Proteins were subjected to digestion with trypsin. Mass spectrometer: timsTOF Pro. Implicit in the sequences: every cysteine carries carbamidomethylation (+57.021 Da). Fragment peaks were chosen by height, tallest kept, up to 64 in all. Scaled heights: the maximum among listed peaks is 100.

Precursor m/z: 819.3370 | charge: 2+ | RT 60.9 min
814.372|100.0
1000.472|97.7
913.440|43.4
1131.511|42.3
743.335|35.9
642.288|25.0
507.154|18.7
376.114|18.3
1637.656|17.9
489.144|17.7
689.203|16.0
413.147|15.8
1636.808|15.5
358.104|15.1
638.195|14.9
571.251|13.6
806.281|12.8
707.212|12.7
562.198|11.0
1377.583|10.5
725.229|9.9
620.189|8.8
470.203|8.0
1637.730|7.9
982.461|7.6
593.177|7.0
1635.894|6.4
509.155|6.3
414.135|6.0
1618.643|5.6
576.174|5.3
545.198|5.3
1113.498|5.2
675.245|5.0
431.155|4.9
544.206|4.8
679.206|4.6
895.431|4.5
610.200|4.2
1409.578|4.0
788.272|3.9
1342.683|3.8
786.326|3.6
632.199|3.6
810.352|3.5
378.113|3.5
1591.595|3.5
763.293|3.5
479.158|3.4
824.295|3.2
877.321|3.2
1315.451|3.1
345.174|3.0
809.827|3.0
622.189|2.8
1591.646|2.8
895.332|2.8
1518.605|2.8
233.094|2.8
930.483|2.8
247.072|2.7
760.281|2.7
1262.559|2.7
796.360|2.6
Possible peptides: {"EMDMMSVATATCYK": "99%"}
Theoretical neutral mass: 1636.6605 Da
Precursor mass error: -0.7 ppm
Source protein: trypsin (cfi, A0A8D0DBK5)
Location: 234-247
Order not fixed by the main ion series: E1-M2, C12-K14
Identified fragments:
814.372|100.0 "y7"
1000.472|97.7 "y9"
913.440|43.4 "y8"
1131.511|42.3 "y10"
743.335|35.9 "y6"
642.288|25.0 "y5"
507.154|18.7 "b4"
376.114|18.3 "b3"
1637.656|17.9 "prec"
489.144|17.7 "b4-H2O"
689.203|16.0 "unknown"
413.147|15.8 "unknown"
1636.808|15.5 "unknown"
358.104|15.1 "b3-H2O"
638.195|14.9 "b5"
571.251|13.6 "y4"
806.281|12.8 "b7-H2O"
707.212|12.7 "b6-H2O"
562.198|11.0 "unknown"
1377.583|10.5 "y12"
725.229|9.9 "b6"
620.189|8.8 "b5-H2O"
470.203|8.0 "y3"
1637.730|7.9 "unknown"
982.461|7.6 "y9-H2O"
593.177|7.0 "unknown"
1635.894|6.4 "unknown"
509.155|6.3 "internal MDMM"
414.135|6.0 "unknown"
1618.643|5.6 "unknown"
576.174|5.3 "unknown"
545.198|5.3 "unknown"
1113.498|5.2 "y10-H2O"
675.245|5.0 "unknown"
431.155|4.9 "unknown"
544.206|4.8 "unknown"
679.206|4.6 "unknown"
895.431|4.5 "y8-H2O"
610.200|4.2 "a5"
1409.578|4.0 "unknown"
788.272|3.9 "unknown"
1342.683|3.8 "unknown"
786.326|3.6 "unknown"
632.199|3.6 "unknown"
810.352|3.5 "unknown"
378.113|3.5 "internal MDM"
1591.595|3.5 "unknown"
763.293|3.5 "unknown"
479.158|3.4 "a4"
824.295|3.2 "b7"
877.321|3.2 "b8-H2O"
1315.451|3.1 "unknown"
345.174|3.0 "internal ATAT"
809.827|3.0 "unknown"
622.189|2.8 "unknown"
1591.646|2.8 "unknown"
895.332|2.8 "b8"
1518.605|2.8 "unknown"
233.094|2.8 "a2"
930.483|2.8 "unknown"
247.072|2.7 "internal MD"
760.281|2.7 "unknown"
1262.559|2.7 "y11"
796.360|2.6 "y7-H2O"